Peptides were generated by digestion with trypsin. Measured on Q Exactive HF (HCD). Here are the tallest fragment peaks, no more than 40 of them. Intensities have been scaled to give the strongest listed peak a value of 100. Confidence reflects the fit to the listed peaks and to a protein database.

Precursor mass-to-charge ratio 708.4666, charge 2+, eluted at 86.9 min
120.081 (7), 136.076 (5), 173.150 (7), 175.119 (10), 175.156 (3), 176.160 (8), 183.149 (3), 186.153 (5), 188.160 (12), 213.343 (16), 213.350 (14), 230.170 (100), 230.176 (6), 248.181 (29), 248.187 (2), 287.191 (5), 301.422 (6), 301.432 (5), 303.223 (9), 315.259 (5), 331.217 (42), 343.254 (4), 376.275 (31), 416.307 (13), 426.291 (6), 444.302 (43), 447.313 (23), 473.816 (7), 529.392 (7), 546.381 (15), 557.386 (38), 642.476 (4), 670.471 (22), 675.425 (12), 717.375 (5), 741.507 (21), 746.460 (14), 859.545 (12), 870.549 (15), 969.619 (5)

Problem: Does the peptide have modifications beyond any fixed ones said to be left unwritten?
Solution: Yes, it is modified: a TMT 6/10/11-plex tag on the N-terminus and a TMT 6/10/11-plex tag on K9.

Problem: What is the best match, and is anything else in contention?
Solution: (tmt)-TLLLAEVAK(tmt)
Chance of being right: 0.99
Lower-ranked matches: none

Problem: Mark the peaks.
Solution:
- 230.170: whole tag
- 444.302: b2
- 331.217: b1
- 557.386: b3
- 376.275: y1
- 447.313: y2
- 670.471: b4
- 741.507: b5
- 546.381: y3
- 870.549: b6
- 746.460: y5
- 416.307: a2
- 859.545: y6
- 675.425: y4
- 303.223: a1
- 529.392: a3
- 426.291: b2-H2O
- 969.619: b7
- 642.476: a4

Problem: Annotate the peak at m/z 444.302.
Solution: The peak at m/z 444.302 belongs to b2, i.e. the first 2 residues (TL), charge 1+.